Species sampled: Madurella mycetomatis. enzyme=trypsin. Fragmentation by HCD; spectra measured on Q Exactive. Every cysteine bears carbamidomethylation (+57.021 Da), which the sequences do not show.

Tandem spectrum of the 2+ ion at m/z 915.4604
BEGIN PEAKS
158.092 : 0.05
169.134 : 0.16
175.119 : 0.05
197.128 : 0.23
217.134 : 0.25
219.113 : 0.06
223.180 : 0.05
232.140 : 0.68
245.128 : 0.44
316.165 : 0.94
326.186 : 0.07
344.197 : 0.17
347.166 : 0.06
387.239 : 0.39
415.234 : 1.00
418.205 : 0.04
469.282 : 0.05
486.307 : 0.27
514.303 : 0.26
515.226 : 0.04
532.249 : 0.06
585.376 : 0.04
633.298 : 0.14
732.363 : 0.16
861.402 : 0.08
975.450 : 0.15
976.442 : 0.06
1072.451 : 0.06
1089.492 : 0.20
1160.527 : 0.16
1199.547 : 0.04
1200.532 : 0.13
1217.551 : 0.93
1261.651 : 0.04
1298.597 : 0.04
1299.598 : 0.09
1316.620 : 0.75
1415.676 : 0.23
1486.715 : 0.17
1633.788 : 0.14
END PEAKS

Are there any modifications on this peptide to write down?
Negative.

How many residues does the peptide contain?
Peptide length = 18 residues.

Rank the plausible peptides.
VPFAVVGANNEVTNADGR
How sure: 0.99

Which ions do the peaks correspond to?
y1 +R at 175.119 | y2 +G at 232.140 | y3 +D at 347.166 | y4 +A at 418.205 | y5 +N at 532.249 | y6 +T at 633.298 | y7 +V at 732.363 | y8 +E at 861.402 | y9 +N at 975.450 | y10 +N at 1089.492 | y11 +A at 1160.527 | y12 +G at 1217.551 | y13 +V at 1316.620 | y14 +V at 1415.676 | y15 +A at 1486.715 | y16 +F at 1633.788 | b2 +VP at 197.128 | b3 +F at 344.197 | b4 +A at 415.234 | b5 +V at 514.303 | y1-NH3 at 158.092 | y12-H2O at 1199.547 | y12-NH3 at 1200.532 | y13-H2O at 1298.597 | y13-NH3 at 1299.598 | b3-H2O at 326.186 | a2 at 169.134 | a4 at 387.239 | a5 at 486.307 | PF-CO internal at 217.134 | FA internal at 219.113 | PF internal at 245.128 | PFA internal at 316.165

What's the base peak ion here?
m/z 415.234: b4, the first 4 residues (VPFA), charge 1+.

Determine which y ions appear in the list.
y1, y2, y3, y4, y5, y6, y7, y8, y9, y10, y11, y12, y13, y14, y15 and y16.